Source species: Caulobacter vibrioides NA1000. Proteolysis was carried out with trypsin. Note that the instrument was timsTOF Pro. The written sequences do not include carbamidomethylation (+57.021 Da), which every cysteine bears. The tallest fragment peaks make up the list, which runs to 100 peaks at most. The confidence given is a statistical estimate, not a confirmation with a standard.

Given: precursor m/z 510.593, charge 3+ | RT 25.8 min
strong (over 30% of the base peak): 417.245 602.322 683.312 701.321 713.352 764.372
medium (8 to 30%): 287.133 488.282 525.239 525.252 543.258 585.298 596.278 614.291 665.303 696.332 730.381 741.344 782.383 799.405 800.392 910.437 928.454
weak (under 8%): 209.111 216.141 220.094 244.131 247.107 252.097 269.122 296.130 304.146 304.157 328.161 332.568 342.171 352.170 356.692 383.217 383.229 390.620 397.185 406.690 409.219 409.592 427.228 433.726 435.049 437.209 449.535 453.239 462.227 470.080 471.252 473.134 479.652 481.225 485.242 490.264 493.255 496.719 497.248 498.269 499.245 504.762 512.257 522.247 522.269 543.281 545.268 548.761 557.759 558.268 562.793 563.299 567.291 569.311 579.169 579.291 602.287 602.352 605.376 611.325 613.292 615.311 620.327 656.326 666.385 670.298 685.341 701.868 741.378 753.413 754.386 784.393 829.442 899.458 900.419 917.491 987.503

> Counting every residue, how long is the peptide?
It has 13 residues.

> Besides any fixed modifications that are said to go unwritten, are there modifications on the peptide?
No, there is none to report.

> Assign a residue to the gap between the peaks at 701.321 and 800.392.
Gap 99.071: valine (V), residue mass 99.068.

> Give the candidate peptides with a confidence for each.
- EYIHASVQNALER, 0.99

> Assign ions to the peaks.
304.157 y2 +ER; 417.245 y3 +L; 488.282 y4 +A; 602.322 y5 +N; 730.381 y6 +Q; 829.442 y7 +V; 987.503 y9 +AS; 562.793 y10(2+) +H; 543.258 b4; 614.291 b5 +A; 701.321 b6 +S; 800.392 b7 +V; 928.454 b8 +Q; 287.133 y2-NH3; 471.252 y4-NH3; 585.298 y5-NH3; 713.352 y6-NH3; 356.692 y6-H2O(2+); 899.458 y8-NH3; 525.239 b4-H2O; 596.278 b5-H2O; 683.312 b6-H2O; 782.383 b7-H2O; 910.437 b8-H2O; 548.761 b10-NH3(2+); 409.219 int(IHAS); 427.228 int(QNAL)

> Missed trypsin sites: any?
The peptide contains none.